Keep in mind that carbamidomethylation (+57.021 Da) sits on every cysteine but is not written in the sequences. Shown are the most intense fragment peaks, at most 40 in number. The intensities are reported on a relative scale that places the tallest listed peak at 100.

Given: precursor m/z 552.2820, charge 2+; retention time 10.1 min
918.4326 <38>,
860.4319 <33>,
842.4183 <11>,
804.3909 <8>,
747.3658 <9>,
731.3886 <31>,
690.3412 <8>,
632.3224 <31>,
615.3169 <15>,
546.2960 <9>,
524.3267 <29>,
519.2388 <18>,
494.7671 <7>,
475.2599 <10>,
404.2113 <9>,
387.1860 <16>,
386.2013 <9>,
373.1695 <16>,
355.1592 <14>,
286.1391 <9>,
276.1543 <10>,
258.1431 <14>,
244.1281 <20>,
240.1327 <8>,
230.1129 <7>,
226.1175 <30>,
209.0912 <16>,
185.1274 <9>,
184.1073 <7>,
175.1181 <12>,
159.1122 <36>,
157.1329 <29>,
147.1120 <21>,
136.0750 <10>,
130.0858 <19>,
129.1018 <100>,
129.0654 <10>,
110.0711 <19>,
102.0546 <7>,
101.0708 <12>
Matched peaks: 101.0708 = immonium Q | 102.0546 = immonium E | 129.1018 = y1-H2O | 130.0858 = y1-NH3 | 147.1120 = y1 | 226.1175 = b2-H2O | 244.1281 = b2 | 258.1431 = y2-H2O | 276.1543 = y2 | 355.1592 = b3-H2O | 373.1695 = b3 | 386.2013 = y3-H2O | 387.1860 = y3-NH3 | 404.2113 = y3 | 494.7671 = y8++ | 519.2388 = y4 | 632.3224 = y5 | 731.3886 = y6 | 842.4183 = y7-H2O | 860.4319 = y7
Peptide: DKEVLDQEK
Confidence: 0.99
Modifications: none; Elemental formula: C46H78N12O19; Monoisotopic mass: 1102.5506 Da; Precursor error: -1.1 ppm; Share of listed intensity explained: 59%; Cleavages seen: 8 of 8; Source protein: Rootletin-like isoform X1 (LOC116290534, A0A6P8HCS5); Position in protein: 741-749; Termini: one end was not made by the enzyme; Order taken from the database: none

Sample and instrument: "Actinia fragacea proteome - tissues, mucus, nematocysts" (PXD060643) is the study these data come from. The sample derives from Actinia fragacea. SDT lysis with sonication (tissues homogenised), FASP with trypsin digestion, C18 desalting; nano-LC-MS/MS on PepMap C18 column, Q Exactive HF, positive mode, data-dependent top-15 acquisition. The sample: extract: SDT buffer protein extract, trypsin digest. The proteins had been digested by trypsin. These are HCD spectra acquired on Q Exactive HF.